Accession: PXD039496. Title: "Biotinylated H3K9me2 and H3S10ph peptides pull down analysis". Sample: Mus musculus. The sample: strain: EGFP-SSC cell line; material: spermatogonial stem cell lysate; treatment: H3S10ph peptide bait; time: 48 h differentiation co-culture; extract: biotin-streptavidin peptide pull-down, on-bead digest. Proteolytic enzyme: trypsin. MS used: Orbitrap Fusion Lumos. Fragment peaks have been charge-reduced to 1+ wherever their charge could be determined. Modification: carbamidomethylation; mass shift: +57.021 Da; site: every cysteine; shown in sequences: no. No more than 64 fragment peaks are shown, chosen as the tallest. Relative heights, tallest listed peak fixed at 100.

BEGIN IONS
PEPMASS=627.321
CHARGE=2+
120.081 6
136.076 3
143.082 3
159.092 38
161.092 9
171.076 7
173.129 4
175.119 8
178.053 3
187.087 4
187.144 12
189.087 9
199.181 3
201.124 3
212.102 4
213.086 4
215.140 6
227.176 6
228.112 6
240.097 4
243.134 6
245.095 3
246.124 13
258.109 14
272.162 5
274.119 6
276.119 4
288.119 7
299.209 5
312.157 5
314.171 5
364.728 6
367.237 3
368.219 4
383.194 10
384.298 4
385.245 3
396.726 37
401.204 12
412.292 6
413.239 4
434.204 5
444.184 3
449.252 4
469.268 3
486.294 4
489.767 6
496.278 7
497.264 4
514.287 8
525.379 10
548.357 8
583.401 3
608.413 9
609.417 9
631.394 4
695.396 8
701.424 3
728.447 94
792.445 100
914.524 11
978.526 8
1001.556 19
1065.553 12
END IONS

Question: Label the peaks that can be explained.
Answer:
ion	m/z
y6	792.445
y6-CH4SO	728.447
imm W	159.092
y6²⁺	396.726
y8-CH4SO	1001.556
b3-H2O	258.109
int. SW-CO	246.124
y8	1065.553
y7-CH4SO	914.524
a2	161.092
b2	189.087
y1	175.119
y7	978.526
y4	548.357
y5	695.396
b2-H2O	171.076
int. SW	274.119
y6-CH4SO²⁺	364.728
int. LL	227.176
imm F	120.081
y7²⁺	489.767
b3	276.119
y5-CH4SO	631.394
int. PM[+15.9949]	245.095
b4-H2O	444.184
int. LL-CO	199.181

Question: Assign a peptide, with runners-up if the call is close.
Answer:
  TSSWPM[+15.9949]FLLR 0.99

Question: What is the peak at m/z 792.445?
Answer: For m/z 792.445, the assignment is y6: the last 6 residues (PMFLLR), charge 1+.